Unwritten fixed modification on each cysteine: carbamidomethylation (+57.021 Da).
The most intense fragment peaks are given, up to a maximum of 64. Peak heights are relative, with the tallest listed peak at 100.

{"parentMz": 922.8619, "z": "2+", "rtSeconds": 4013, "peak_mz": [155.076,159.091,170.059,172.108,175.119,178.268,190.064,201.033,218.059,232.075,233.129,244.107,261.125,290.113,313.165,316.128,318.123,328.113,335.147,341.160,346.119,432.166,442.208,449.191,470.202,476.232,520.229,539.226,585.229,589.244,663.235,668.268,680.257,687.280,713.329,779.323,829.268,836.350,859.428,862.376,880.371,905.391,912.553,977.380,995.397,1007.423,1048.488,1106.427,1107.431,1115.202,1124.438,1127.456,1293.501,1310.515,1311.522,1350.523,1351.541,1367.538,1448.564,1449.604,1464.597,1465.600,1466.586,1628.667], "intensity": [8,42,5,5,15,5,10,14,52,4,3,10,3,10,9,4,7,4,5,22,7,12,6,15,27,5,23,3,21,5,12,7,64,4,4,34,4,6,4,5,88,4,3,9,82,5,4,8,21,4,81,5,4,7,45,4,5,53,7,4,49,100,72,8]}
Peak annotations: 175.119 y1 +R, 335.147 y2 +C, 449.191 y3 +N, 520.229 y4 +A, 680.257 y5 +C, 779.323 y6 +V, 880.371 y7 +T, 995.397 y8 +D, 1124.438 y9 +E, 1310.515 y10 +W, 1367.538 y11 +G, 1464.597 y12 +P, 218.059 b2 +GC, 318.123 y2-NH3, 432.166 y3-NH3, 663.235 y5-NH3, 977.380 y8-H2O, 1106.427 y9-H2O, 1293.501 y10-NH3, 1350.523 y11-NH3, 190.064 a2, 232.075 internal CA, 244.107 internal GW, 316.128 internal WE, 341.160 internal PGW, 470.202 internal PGWE, 585.229 internal PGWED, 159.091 imm(W)
Best candidate: GCYPGWEDTVCANCR
Confidence: 0.99
Modified residues: only the fixed ones
Chemical formula: C75H109N23O26S3
Calculated mass: 1843.7076 Da
Bond coverage: 13 of 14
Source protein: Uncharacterized protein (g.8931, A0A1B6F876)
Residues: 31-45
Observed mass: 1843.709 Da
Order not shown by the fragments: G1-C2

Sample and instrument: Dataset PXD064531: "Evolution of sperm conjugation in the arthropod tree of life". The sample: organism: Cuerna striata; material: spermatostyles (pooled from several males); extract: SDS-PAGE gel slice, in-gel tryptic digest; fraction: gel slice 4. Protein cleavage by trypsin. Mass spectrometer: Orbitrap Fusion Lumos.